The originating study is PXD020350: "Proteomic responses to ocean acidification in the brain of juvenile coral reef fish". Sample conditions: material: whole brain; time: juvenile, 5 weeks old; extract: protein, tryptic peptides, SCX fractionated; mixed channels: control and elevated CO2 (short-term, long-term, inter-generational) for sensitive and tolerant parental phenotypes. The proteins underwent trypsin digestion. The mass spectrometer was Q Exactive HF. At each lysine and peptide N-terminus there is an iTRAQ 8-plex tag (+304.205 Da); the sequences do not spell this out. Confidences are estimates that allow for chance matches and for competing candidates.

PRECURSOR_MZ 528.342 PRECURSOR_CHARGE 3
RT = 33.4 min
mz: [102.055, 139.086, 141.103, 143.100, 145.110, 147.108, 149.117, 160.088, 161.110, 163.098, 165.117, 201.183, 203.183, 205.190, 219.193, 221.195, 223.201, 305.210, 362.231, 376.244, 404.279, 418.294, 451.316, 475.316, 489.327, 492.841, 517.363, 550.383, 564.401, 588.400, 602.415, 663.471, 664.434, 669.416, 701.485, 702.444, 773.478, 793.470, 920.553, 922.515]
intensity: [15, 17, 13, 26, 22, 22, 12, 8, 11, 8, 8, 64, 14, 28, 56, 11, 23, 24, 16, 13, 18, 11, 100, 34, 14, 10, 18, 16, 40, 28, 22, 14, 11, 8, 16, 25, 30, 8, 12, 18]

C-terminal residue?
Lysine [K].

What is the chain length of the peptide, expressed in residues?
Length: 9 residues.

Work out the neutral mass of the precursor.
Mass (neutral) 1582.004 Da, computed as (m/z − 1.00728) × 3.

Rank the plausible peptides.
GLLNAFVIK (0.99)

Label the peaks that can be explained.
451.316 -> y1 +K | 564.401 -> y2 +I | 663.471 -> y3 +V | 362.231 -> b1 +G | 475.316 -> b2 +L | 588.400 -> b3 +L | 702.444 -> b4 +N | 773.478 -> b5 +A | 920.553 -> b6 +F | 305.210 -> intact tag

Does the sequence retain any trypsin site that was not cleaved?
No missed cleavages.

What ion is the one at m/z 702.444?
Peak m/z 702.444 -> b4: the first 4 residues (GLLN), charge 1+.

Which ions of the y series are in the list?
y1, y2 and y3.

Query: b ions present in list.
b1, b2, b3, b4, b5 and b6.